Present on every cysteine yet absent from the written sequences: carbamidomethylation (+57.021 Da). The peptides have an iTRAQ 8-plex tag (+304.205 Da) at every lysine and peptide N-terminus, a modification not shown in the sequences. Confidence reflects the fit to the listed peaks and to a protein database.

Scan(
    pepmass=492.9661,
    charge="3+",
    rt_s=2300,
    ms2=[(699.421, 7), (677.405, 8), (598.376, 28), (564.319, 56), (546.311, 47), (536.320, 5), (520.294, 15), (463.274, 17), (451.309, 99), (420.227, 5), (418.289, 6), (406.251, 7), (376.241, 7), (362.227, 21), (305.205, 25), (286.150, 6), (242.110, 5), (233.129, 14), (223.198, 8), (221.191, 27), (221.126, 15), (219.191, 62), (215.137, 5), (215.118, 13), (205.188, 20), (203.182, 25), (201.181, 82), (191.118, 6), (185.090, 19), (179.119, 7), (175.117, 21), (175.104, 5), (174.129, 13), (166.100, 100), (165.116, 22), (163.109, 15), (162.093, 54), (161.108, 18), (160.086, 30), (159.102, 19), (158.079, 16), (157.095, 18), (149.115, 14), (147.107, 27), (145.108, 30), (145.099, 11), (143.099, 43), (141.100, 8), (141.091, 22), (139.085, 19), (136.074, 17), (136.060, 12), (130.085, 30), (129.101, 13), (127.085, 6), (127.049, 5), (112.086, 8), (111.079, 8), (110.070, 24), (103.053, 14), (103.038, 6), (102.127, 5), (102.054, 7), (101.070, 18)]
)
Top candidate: TGTITTFK
Estimated confidence: probable
Molecular formula: C53[13C]14H113N15[15N]2O19; Theoretical neutral mass: 1475.8809 Da; Precursor mass error: -3.0 ppm; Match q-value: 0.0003; Protein: Eukaryotic translation elongation factor 2 (eEF2, P13060); Position in protein: 468-475; Species: Drosophila melanogaster; Residues whose order the peaks leave open: none
Fragment assignments: 305.21 is cleaved tag, 406.25 is b1, 451.31 is y1, 463.27 is b2, 546.31 is b3-H2O, 564.32 is b3, 598.38 is y2, 677.41 is b4, 699.42 is y3

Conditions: The sample material stems from Drosophila melanogaster. Sample details: material: male reproductive system (testis, accessory gland, ejaculatory duct, ejaculatory bulb); extract: TiO2 phosphopeptide enrichment; mixed conditions: Wolbachia wMel-infected and uninfected males, 3 replicates each. For digestion, trypsin was used. Note that the data were acquired on Q Exactive HF with HCD fragmentation.